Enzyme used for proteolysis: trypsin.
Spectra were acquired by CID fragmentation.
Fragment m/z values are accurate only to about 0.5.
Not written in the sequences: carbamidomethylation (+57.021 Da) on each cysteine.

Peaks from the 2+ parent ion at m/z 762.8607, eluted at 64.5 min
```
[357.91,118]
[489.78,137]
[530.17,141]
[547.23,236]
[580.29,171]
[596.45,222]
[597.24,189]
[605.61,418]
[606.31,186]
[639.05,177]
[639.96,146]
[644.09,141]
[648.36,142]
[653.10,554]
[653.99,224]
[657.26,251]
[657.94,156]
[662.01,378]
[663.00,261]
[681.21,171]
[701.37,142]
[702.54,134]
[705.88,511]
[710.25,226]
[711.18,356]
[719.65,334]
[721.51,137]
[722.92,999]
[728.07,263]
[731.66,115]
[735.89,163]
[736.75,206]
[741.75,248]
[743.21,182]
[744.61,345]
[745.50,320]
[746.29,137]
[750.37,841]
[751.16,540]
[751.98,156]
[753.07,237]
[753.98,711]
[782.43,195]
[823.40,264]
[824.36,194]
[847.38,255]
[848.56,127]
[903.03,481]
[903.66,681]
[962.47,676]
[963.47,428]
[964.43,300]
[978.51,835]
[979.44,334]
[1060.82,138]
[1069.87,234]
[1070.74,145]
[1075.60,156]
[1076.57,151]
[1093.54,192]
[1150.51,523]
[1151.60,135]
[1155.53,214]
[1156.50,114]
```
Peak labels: 580.29 = y(4), 711.18 = y(5), 782.43 = y(6), 978.51 = y(8), 489.78 = y(8)++, 1093.54 = y(9), 1150.51 = y(10), 657.26 = y(11)++, 705.88 = y(12)++, 547.23 = b(5), 644.09 = b(6), 743.21 = b(7), 530.17 = b(5)-NH3, 753.98 = prec-H2O++, 979.44 = y(8) 13C, 1151.60 = y(10) 13C
Suggested sequence: NPYGDPVAMLEYR (0.99)
Modified residues: none
Formula: C68H101N17O21S
Monoisotopic mass: 1523.7079 Da
Precursor error: -0.7 ppm
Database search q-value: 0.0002
Precursor neutral mass: 1523.707 Da